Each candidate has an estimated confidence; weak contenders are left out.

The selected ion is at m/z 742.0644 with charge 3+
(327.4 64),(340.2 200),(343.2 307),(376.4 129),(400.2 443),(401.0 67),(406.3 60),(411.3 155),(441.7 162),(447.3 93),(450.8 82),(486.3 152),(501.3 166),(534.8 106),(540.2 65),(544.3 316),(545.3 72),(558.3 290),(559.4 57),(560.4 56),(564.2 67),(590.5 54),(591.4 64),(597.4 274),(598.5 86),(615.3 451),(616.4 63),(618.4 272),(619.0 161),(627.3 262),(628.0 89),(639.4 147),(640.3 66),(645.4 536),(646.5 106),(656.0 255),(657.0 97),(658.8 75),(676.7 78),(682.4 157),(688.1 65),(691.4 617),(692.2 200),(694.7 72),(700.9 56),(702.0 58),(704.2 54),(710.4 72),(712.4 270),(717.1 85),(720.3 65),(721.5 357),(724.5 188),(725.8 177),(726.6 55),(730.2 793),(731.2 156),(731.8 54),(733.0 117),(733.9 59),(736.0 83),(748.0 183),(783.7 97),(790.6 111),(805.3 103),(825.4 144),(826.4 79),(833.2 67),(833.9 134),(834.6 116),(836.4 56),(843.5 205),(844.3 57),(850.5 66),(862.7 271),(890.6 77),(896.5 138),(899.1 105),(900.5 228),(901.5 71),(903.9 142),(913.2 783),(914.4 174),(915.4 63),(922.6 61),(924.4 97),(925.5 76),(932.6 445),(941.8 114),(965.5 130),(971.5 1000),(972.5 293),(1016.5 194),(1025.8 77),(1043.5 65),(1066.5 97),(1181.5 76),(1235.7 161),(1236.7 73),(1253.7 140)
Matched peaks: b8 at 971.5 | y8 at 730.2 | b17^2 at 913.2 | b12^2 at 691.4 | b4 at 645.4 | y7 at 615.3 | b18-18^2 at 932.6 | y4 at 400.2 | b3 at 544.3 | y3 at 343.2 | b8 13C at 972.5 | y6 at 558.3 | y7-18 at 597.4 | b16^2 at 862.7 | y8-18 at 712.4 | y13^2 or b4-18 at 627.3 | b11^2 at 656.0 | b7 at 900.5 | y9 at 843.5 | b20-18^2 at 1016.5 | b13^2 at 748.0 | y5 at 501.3 | y13-18 at 1235.7 | b12-18^2 at 682.4 | y8 13C at 731.2 | y13 at 1253.7 | y10-18 at 896.5 | b15^2 at 833.9 | b18^2 at 941.8 | y17^2 at 790.6 | b4 13C at 646.5 | y7-18 13C at 598.5 | y19^2 at 890.6 | b3 13C at 545.3 | b7 13C at 901.5 | y4 13C at 401.0 | y6-18 at 540.2 | y11 at 1043.5 | b10^2 at 591.4 | y7 13C at 616.4 | y6 13C at 559.4 | y9 13C at 844.3
Top hit: (+229.16)-SQVTPSAAPLEALDGGTGPAR (near certain)
Mods: a TMT 6/10/11-plex tag on the N-terminus; Monoisotopic mass: 2223.1698 Da; Mass error: +0.7 ppm

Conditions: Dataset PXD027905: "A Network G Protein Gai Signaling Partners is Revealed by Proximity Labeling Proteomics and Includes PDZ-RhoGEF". The material is from Homo sapiens. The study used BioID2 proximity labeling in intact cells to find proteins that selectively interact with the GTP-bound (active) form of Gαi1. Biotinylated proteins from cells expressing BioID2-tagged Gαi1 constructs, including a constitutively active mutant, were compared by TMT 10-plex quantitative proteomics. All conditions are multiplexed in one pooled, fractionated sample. Peptides were produced with trypsin as the protease. Spectra were recorded on Orbitrap Fusion using CID fragmentation. Expect fragment mass errors of up to 0.5 m/z.